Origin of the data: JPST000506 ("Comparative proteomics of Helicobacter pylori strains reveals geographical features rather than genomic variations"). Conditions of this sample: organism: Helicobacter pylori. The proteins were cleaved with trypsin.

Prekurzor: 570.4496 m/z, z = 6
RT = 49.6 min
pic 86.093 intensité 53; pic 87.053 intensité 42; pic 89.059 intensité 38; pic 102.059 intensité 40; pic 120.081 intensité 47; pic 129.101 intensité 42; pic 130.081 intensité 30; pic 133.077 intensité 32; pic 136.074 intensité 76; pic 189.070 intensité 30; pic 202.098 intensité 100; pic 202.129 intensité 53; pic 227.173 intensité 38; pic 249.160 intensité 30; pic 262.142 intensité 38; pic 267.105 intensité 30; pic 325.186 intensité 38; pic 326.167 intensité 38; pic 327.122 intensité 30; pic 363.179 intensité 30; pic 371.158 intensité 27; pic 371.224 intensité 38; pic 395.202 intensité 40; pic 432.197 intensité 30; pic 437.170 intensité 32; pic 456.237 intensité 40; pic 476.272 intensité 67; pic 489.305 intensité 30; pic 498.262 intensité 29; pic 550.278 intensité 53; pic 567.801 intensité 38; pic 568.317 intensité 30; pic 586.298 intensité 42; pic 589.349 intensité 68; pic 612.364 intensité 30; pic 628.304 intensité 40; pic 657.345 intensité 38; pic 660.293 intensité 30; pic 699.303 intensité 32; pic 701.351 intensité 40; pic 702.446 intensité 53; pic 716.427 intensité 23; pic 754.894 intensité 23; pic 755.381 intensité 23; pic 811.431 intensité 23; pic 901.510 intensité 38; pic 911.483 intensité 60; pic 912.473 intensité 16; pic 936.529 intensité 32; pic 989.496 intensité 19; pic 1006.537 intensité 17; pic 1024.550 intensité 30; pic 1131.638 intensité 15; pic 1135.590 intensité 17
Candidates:
  GMVLGQALDC[Carbamidomethyl]YFENTPLNLEQLTFLHEHK: 90%
Mods: carbamidomethylation on C10 | Elemental formula: C153H233N39O46S2 | Monoisotopic mass: 3416.6533 Da | Precursor mass error: +0.2 ppm | Matched intensity: 32% | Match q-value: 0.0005 | Neutral mass: 3416.654 Da
Matched peaks: immonium F (120.08); y1-18 (129.10); immonium Y (136.07); b2 (189.07); int PLN (325.19); y3-18 (395.20); y7(2+) (456.24); y4 (550.28); y9-18(2+) (567.80); b6 (586.30); b7 (657.35); y12(2+) (754.89); y13(2+) (811.43); y7 (911.48); y8-18 (1006.54); y8 (1024.55); y9-17 (1135.59)